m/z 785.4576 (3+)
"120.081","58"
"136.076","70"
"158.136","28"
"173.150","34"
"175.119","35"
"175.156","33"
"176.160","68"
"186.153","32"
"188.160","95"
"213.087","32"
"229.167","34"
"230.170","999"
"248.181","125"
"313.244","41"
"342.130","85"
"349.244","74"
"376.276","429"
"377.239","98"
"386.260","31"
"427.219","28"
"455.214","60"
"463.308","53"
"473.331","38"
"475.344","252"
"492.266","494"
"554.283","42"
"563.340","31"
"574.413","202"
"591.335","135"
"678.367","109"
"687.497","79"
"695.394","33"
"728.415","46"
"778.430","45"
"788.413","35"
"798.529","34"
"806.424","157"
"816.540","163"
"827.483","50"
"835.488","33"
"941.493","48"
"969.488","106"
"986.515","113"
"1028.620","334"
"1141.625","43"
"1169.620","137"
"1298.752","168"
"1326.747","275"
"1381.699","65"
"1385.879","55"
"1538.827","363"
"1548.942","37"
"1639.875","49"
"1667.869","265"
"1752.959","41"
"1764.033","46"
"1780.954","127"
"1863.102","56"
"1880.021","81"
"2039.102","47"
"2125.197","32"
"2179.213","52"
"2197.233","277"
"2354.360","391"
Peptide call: [+229.1629]-FDVSQYK[+229.1629]PN[+0.9840]EIVVK[+229.1629]
Conf.: secure, 99%
Share of listed intensity explained: 79% | Bonds covered: 12 of 13 | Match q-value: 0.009 | Precursor neutral mass: 2353.351 Da | Order taken from the database: P8-N9
Explained peaks:
intact tag: 230.170
b2: 492.266
y1: 376.276
precursor: 2354.360
b9: 1538.827
y7: 1028.620
b7: 1326.747
b10: 1667.869
y2: 475.344
y3: 574.413
a7: 1298.752
y5: 816.540
b5: 806.424
b3: 591.335
b11: 1780.954
b4: 678.367
b6: 969.488
b1: 377.239
PN[+0.9840]E internal: 342.130
b12: 1880.021
y4: 687.497
a1: 349.244
Imm-Y: 136.076
PN[+0.9840]EI internal: 455.214
Imm-F: 120.081
y12: 1863.102
y8: 1385.879
a10: 1639.875
a6: 941.493
y11: 1764.033
a5: 778.430
PN[+0.9840]EIV internal: 554.283
a11: 1752.959
y9: 1548.942
b5-H2O: 788.413
y5-H2O: 798.529
PN[+0.9840] internal: 213.087
a3: 563.340

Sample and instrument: Conditions of this sample: organism: Eulimnogammarus cyaneus; material: whole body; mixed conditions: heat shock (24.6 °C, 24 h), control 6 °C before and after exposition, pooled reference. Protein cleavage by trypsin. Measurements were performed with Q Exactive as the instrument. The software merged each recognised isotope cluster into one peak at charge 1.